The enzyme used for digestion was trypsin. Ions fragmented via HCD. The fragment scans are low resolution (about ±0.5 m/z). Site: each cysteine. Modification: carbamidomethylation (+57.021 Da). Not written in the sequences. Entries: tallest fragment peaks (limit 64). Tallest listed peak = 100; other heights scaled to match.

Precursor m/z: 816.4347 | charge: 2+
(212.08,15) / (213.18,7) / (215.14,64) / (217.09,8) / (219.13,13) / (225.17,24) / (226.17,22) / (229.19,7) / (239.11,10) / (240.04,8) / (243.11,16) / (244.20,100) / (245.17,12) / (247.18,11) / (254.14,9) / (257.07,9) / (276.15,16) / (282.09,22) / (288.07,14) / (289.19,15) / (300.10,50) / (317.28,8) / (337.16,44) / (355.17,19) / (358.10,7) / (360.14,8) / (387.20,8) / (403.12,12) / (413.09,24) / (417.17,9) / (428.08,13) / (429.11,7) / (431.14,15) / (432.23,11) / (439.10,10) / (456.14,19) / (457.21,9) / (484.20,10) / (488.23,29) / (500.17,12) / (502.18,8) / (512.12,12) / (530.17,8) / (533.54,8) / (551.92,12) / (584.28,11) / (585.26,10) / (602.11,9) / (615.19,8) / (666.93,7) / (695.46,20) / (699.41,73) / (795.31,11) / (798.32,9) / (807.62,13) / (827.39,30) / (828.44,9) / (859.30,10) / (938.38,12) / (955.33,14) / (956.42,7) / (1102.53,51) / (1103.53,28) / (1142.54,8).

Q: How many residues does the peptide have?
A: It has 14 residues.

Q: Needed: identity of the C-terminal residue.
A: K = lysine.

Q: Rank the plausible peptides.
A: EIGMVFQKPNPFPK - 99%

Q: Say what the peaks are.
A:
215.14 a2
225.17 b2-H2O
243.11 b2
244.20 y2
282.09 b3-H2O
300.10 b3
403.12 a4
413.09 b4-H2O
431.14 b4
488.23 y4
502.18 a5
512.12 b5-H2O
530.17 b5
551.92 y9 2+
584.28 y5-H2O
666.93 y11 2+
695.46 y12 2+
699.41 y6
807.62 prec-H2O 2+
827.39 y7
828.44 y7 M+1
1102.53 y9
1103.53 y9 M+1

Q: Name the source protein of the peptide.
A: Phosphate import ATP-binding protein PstB 2 (pstB2, P46341), residues 104 to 117.

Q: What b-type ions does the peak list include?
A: b2, b3, b4 and b5.